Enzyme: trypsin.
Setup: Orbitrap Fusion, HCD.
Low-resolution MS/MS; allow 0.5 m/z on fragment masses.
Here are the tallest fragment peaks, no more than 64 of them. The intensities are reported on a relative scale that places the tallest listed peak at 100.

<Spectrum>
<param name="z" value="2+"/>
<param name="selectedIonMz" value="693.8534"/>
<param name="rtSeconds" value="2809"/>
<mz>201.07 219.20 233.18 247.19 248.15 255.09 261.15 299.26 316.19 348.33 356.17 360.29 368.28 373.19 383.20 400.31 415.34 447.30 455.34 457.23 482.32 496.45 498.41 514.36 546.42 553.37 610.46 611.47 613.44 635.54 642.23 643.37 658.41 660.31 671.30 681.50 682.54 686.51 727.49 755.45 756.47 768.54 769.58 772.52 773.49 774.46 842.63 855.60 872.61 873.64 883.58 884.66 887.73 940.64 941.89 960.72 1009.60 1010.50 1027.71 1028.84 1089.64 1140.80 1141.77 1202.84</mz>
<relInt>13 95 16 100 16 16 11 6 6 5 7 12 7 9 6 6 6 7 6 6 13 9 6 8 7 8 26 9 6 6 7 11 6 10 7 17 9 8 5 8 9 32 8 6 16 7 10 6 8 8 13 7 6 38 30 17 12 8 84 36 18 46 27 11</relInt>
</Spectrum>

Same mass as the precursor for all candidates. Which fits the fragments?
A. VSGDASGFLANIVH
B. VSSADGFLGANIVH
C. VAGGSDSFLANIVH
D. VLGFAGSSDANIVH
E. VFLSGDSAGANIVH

VFLSGDSAGANIVH, option E. b and y ions with a match: 6 for A, 5 for B, 4 for C, 6 for D and 15 for E.

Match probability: 0.99
Annotated peaks:
a2	219.20
b2	247.19
y2	255.09
b3	360.29
y3	368.28
b4	447.30
y4	482.32
y11^2	514.36
y5	553.37
y6	610.46
y6 isotope	611.47
y7	681.50
y7 isotope	682.54
y8	768.54
y8 isotope	769.58
y9	883.58
y9 isotope	884.66
b10-H2O	887.73
y10	940.64
y11-H2O	1009.60
y11	1027.71
y11 isotope	1028.84
y12	1140.80
y12 isotope	1141.77